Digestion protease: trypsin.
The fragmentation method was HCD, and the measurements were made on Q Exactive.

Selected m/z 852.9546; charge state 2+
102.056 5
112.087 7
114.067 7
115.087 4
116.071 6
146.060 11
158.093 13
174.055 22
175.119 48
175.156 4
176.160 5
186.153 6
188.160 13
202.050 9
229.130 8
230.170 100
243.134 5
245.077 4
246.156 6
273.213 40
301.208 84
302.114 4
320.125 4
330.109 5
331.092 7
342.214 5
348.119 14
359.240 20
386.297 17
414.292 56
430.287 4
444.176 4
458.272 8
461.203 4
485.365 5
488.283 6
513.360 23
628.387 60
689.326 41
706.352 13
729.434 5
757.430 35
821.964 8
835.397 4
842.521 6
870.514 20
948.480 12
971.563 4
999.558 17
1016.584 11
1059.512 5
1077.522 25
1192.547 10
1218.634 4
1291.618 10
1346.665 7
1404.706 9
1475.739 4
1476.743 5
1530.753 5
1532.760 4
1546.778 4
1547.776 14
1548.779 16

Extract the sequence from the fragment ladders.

Precursor m/z 852.9546, charge 2+, neutral mass 1703.895 Da.

y ions: C-terminus first, starting mass water plus a proton (19.018):
y1 175.119: +156.101 = R
y2 246.156: +71.037 = A
y3 359.240: +113.084 = L/I
y4 488.283: +129.043 = E
y ion 706.352: +218.069 = a gap consistent with A + M(+15.99), or M + S
y ion 835.397: +129.045 = E
y ion 948.480: +113.083 = L/I
y ion 1077.522: +129.042 = E
y ion 1192.547: +115.025 = D
y ion 1291.618: +99.071 = V
y ion 1404.706: +113.088 = L/I
Step from the last y ion to MH+: 300.20 = A with the terminal +229.16

With a proton (1.007) as the starting point, the b ladder from the N-terminus reads:
b1 301.208: +300.201 = A with the terminal +229.16
b2 414.292: +113.084 = L/I
b3 513.360: +99.068 = V
b4 628.387: +115.027 = D
b5 757.430: +129.043 = E
b6 870.514: +113.084 = L/I
b7 999.558: +129.044 = E
b ion 1346.665: +347.107 = a gap, not read here
Gap between the last b ion and the whole peptide (MH+, less water): 340.23 = a gap, not read here

That gives (tmt)-ALVDELE<gap 218.069>ELAR; these steps do not settle the rest. L = Leu or Ile.

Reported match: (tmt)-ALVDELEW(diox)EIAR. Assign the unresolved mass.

W(diox) accounts for the 218.069 gap (calc. 218.069).
The whole peptide comes to 1703.893 Da, against 1703.895 measured.

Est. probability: 90%
Ion assignments: imm(E) = 102.056, imm(R-NH3) = 112.087, y1-NH3 = 158.093, y1 = 175.119, y2-NH3 = 229.130, tag ion = 230.170, EL internal = 243.134, DE internal = 245.077, y2 = 246.156, a1 = 273.213, b1 = 301.208, EW(diox)-CO internal = 320.125, EW(diox)-H2O internal = 330.109, y3-NH3 = 342.214, EW(diox) internal = 348.119, y3 = 359.240, a2 = 386.297, b2 = 414.292, LEW(diox) internal = 461.203, a3 = 485.365, y4 = 488.283, b3 = 513.360, b4 = 628.387, y5-NH3 = 689.326, y5 = 706.352, a5 = 729.434, b5 = 757.430, y6 = 835.397, a6 = 842.521, b6 = 870.514, y7 = 948.480, a7 = 971.563, b7 = 999.558, y8-H2O = 1059.512, y8 = 1077.522, y9 = 1192.547, y10 = 1291.618, b9 = 1346.665, y11 = 1404.706